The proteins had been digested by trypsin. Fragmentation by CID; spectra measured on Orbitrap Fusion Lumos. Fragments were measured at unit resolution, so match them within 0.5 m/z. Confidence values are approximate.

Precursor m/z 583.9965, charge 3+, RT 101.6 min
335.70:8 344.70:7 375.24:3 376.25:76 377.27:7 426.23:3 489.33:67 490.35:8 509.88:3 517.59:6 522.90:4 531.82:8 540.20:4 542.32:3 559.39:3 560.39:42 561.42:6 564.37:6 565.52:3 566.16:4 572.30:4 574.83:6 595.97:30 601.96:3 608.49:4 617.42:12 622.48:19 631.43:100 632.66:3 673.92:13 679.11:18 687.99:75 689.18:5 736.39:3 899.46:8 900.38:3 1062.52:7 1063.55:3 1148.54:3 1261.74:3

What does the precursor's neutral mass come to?
1748.968 Da; that is (m/z − 1.00728) times 3.

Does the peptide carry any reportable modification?
Yes, this peptide carries a TMT 6/10/11-plex tag on K13.

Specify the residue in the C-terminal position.
Lysine, K.

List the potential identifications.
  LHSLLGDYYQAIK(+229.16)	almost certain, 99%

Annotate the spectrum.
y4++: 344.70
y1: 376.25
y1 isotope: 377.27
y5++: 426.23
y2: 489.33
y2 isotope: 490.35
b9-H2O++: 522.90
b9++: 531.82
y3-H2O: 542.32
y3: 560.39
y3 isotope: 561.42
b5: 564.37
b10++: 595.97
b11-H2O++: 622.48
b11++: 631.43
b12-H2O++: 679.11
b12++: 687.99
b7: 736.39
b8: 899.46
b8 isotope: 900.38
b9: 1062.52
b9 isotope: 1063.55
b11: 1261.74

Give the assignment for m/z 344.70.
Peak m/z 344.70 -> y4++: the last 4 residues (QAIK), charge 2+.